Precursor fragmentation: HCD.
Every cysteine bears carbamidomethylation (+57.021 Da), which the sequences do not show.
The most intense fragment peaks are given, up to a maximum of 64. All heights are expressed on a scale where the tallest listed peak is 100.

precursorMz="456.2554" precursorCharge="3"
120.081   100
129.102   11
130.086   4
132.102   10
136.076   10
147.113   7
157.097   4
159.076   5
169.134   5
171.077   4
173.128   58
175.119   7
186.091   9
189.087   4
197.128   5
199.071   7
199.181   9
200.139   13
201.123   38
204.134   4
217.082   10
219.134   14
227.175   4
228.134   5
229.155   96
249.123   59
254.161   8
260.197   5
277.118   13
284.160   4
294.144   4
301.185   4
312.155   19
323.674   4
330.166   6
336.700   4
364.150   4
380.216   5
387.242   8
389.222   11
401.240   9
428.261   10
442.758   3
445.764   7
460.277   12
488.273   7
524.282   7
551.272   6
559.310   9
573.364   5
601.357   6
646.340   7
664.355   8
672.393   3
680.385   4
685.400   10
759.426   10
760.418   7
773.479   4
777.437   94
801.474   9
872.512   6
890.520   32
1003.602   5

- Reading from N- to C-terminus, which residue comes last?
  L/I, that is, leucine or isoleucine.

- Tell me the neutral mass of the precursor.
  1365.744 Da, found by subtracting 1.00728 from the m/z and multiplying the difference by 3.

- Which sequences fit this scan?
  FESILPRPHASI
Conf.: confident, 99%

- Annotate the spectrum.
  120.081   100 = immonium F
129.102   11 = none
130.086   4 = none
132.102   10 = y(1)
136.076   10 = none
147.113   7 = none
157.097   4 = none
159.076   5 = int(AS)
169.134   5 = none
171.077   4 = none
173.128   58 = none
175.119   7 = none
186.091   9 = none
189.087   4 = int(ES-CO)
197.128   5 = none
199.071   7 = int(ES-H2O)
199.181   9 = int(IL-CO)
200.139   13 = none
201.123   38 = y(2)-H2O
204.134   4 = none
217.082   10 = int(ES)
219.134   14 = y(2)
227.175   4 = int(IL)
228.134   5 = none
229.155   96 = none
249.123   59 = a(2)
254.161   8 = int(PR)
260.197   5 = none
277.118   13 = b(2)
284.160   4 = none
294.144   4 = none
301.185   4 = none
312.155   19 = int(ESI-H2O)
323.674   4 = none
330.166   6 = int(ESI)
336.700   4 = none
364.150   4 = b(3)
380.216   5 = y(7)-H2O^2+
387.242   8 = none
389.222   11 = y(7)^2+
401.240   9 = none
428.261   10 = none
442.758   3 = none
445.764   7 = y(8)^2+
460.277   12 = none
488.273   7 = int(PRPH)
524.282   7 = y(5)
551.272   6 = none
559.310   9 = int(PRPHA)
573.364   5 = none
601.357   6 = none
646.340   7 = int(PRPHAS)
664.355   8 = none
672.393   3 = none
680.385   4 = y(6)
685.400   10 = none
759.426   10 = y(7)-H2O
760.418   7 = none
773.479   4 = none
777.437   94 = y(7)
801.474   9 = none
872.512   6 = y(8)-H2O
890.520   32 = y(8)
1003.602   5 = y(9)

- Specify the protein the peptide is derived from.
  ATP-dependent RNA helicase A (DHX9, Q08211), residues 475 to 486.

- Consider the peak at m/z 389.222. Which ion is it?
  You are looking at y(7)^2+ at m/z 389.222, which corresponds to the last 7 residues (PRPHASI), charge 2+.